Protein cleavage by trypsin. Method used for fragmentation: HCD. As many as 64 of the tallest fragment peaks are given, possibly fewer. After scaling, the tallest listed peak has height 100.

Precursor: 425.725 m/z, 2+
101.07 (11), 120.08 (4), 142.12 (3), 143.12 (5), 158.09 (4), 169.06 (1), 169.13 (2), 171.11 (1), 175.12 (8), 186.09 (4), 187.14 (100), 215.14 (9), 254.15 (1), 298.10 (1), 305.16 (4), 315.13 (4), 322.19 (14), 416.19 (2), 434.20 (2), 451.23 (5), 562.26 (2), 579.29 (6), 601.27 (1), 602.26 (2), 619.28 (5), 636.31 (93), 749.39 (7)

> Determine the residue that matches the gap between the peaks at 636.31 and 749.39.
Between the peaks lies a gap of 113.08, matching leucine or isoleucine (L/I), for which the residue mass is 113.08.

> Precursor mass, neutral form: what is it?
First m/z − 1.00728, then × 2: 849.435 Da.

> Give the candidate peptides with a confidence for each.
TLGQEFR
Reliability: very high
Close rivals: n/a

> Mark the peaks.
y1 (175.12), y2 (322.19), y3 (451.23), y4 (579.29), y5 (636.31), y6 (749.39), b2 (215.14), y1-NH3 (158.09), y2-NH3 (305.16), y3-NH3 (434.20), y4-NH3 (562.26), y5-NH3 (619.28), b3-H2O (254.15), a2 (187.14), internal LG-CO (143.12), internal LG (171.11), internal GQ (186.09), internal GQE (315.13), Q immonium (101.07), F immonium (120.08)

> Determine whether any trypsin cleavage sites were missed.
Missed cleavages: none.

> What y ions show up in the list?
y1, y2, y3, y4, y5 and y6.